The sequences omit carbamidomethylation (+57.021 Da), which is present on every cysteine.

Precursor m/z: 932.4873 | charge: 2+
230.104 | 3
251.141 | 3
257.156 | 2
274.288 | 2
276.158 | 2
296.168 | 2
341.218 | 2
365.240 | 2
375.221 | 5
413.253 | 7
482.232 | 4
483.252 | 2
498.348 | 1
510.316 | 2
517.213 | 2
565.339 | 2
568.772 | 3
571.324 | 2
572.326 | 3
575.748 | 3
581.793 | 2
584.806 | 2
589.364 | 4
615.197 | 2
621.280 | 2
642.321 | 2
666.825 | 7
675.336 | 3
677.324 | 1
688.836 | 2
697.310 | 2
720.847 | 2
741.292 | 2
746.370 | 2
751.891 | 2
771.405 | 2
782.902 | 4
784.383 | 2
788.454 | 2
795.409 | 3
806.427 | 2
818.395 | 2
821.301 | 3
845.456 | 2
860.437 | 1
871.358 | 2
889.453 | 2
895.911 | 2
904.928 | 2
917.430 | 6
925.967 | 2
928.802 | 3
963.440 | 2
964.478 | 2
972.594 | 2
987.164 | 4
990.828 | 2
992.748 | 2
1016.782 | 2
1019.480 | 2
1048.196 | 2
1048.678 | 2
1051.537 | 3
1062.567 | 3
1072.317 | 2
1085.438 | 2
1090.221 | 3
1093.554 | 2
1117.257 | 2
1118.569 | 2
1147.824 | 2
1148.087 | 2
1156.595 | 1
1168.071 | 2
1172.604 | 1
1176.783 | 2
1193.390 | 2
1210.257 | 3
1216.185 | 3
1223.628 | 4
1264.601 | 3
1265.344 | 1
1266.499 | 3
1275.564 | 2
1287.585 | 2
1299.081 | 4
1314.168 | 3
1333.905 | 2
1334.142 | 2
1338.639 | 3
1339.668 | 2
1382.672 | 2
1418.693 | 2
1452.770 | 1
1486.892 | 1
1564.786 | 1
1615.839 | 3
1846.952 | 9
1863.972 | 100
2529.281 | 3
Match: WLLLCNPGLADTIVEK with a sodium ion in place of a proton (+21.982 Da); the site is not settled (prob. 0.30)
Measured neutral mass: 1862.960 Da
Ions assigned: {"276.158": "y2", "375.221": "y3", "413.253": "b3", "572.326": "y5-NH3", "589.364": "y5", "782.902": "y14²⁺", "1338.639": "y12", "1564.786": "y14", "1863.972": "parent"}

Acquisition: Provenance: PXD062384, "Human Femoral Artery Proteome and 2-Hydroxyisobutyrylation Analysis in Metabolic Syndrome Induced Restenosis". The biological source of the sample is Homo sapiens. Enzyme: trypsin. The instrument in this experiment was timsTOF Pro. Peaks come from MaxQuant's processed lists, in which most multiply charged fragments are given as 1+.